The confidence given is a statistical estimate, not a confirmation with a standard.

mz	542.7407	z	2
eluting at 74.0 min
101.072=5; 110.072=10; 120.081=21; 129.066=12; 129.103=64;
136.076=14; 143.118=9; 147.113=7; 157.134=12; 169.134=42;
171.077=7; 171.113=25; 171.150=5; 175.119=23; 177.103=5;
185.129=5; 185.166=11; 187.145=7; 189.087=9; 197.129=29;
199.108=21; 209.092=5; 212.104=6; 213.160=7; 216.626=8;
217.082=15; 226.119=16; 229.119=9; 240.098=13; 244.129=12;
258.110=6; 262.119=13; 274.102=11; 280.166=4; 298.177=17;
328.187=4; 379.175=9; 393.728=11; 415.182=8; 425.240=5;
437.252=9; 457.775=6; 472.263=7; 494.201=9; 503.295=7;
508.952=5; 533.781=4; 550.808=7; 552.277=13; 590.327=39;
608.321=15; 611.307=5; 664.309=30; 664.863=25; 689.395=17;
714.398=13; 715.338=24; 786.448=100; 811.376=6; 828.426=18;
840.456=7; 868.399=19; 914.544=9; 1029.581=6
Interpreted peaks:
m/z 175.119: y1
m/z 379.175: y3
m/z 494.201: y4
m/z 664.309: y6
m/z 811.376: y7
m/z 868.399: y8
m/z 217.082: b2
m/z 274.102: b3
m/z 189.087: a2
m/z 120.081: immonium F
First choice: TDGFGIDTCR
Estimated confidence: almost certain
Modifications: none; Calculated mass: 1083.4655 Da; Precursor error: +1.2 ppm; Cleavages seen: 6 of 9; From protein: Calpain small subunit 1 (CAPNS1, P04632); Position in protein: 136-145; Organism: Homo sapiens; Precursor neutral mass: 1083.467 Da; Order not shown by the fragments: T1-D2, G5-I6, T8-C9

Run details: The material is from Homo sapiens. Digestion: trypsin. The fragmentation method was HCD, and the measurements were made on Q Exactive HF.